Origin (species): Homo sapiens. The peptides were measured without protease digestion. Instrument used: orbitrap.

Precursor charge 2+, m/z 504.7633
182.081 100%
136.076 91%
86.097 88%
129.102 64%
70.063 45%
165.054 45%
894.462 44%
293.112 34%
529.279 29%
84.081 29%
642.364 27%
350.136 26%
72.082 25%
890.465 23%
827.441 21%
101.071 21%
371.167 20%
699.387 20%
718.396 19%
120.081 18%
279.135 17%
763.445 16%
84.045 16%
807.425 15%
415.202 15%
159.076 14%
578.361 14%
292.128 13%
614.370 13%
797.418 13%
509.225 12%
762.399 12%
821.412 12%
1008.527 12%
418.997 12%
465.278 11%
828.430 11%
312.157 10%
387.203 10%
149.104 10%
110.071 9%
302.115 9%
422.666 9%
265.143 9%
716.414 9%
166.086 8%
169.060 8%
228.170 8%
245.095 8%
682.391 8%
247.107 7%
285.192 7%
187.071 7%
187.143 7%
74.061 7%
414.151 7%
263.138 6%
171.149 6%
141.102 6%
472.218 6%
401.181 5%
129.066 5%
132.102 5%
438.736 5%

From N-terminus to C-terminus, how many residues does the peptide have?
It contains 9 residues.

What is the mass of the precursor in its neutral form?
Neutral mass = 2 × (m/z − 1.00728) = 1007.512 Da.

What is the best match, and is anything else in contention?
KVGPM(+15.99)IGQY
Conf.: very strong

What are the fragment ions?
70.063 imm P, 72.082 imm V, 84.045 imm Q-NH3, 84.081 imm K-NH3, 86.097 imm L/I, 101.071 imm Q, 136.076 imm Y, 182.081 y1, 228.170 b2, 245.095 PM(+15.99) internal, 265.143 b5^2, 285.192 b3, 292.128 y2-H2O, 293.112 y2-NH3, 302.115 GPM(+15.99) internal, 350.136 y3-NH3, 415.202 GPM(+15.99)I internal, 465.278 b5-CH4SO, 529.279 b5, 578.361 b6-CH4SO, 614.370 a6, 642.364 b6, 699.387 b7, 763.445 b8-CH4SO, 827.441 b8

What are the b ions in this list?
b2, b3, b5, b6, b7 and b8.

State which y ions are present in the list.
y1.

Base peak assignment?
m/z: 182.081 | Ion: y1 | Description: the last residue (Y), charge 1+

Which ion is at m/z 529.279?
m/z 529.279, ion b5, the first 5 residues (KVGPM), charge 1+.